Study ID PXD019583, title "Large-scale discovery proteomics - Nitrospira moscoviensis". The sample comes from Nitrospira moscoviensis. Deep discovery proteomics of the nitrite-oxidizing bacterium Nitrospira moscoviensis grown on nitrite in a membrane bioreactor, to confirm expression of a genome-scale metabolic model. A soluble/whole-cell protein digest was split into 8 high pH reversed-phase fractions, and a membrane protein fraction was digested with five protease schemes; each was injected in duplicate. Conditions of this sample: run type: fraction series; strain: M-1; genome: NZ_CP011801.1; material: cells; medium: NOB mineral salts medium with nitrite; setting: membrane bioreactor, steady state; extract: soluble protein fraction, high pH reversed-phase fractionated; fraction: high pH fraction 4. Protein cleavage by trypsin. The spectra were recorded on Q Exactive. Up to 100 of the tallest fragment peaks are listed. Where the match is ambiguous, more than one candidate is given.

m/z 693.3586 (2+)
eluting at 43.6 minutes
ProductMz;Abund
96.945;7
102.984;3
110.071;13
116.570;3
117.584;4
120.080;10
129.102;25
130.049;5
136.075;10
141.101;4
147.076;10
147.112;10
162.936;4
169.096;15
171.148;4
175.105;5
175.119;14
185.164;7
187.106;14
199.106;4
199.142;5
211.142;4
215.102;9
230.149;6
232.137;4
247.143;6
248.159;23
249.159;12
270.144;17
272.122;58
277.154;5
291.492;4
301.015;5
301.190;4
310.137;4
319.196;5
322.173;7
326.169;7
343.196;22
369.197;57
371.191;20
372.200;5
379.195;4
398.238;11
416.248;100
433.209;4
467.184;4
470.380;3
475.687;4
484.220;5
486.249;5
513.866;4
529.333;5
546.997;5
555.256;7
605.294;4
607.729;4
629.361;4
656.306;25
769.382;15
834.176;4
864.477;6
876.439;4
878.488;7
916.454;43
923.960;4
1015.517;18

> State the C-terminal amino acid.
Arginine, i.e. R.

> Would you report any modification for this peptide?
None.

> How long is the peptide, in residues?
13 residues in total.

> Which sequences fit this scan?
VGDVVFITADHGR
How sure: confident

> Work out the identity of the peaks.
175.119 [y1]; 232.137 [y2]; 369.197 [y3]; 484.220 [y4]; 555.256 [y5]; 656.306 [y6]; 769.382 [y7]; 916.454 [y8]; 1015.517 [y9]; 272.122 [b3]; 371.191 [b4]; 129.102 [a2]; 343.196 [a4]; 171.148 [int VV-CO]; 187.106 [int DV-CO]; 199.142 [int VV]; 215.102 [int DV]; 247.143 [int VF]; 110.071 [imm(H)]; 120.080 [imm(F)]

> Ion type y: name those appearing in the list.
y1, y2, y3, y4, y5, y6, y7, y8 and y9.

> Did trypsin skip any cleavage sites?
No.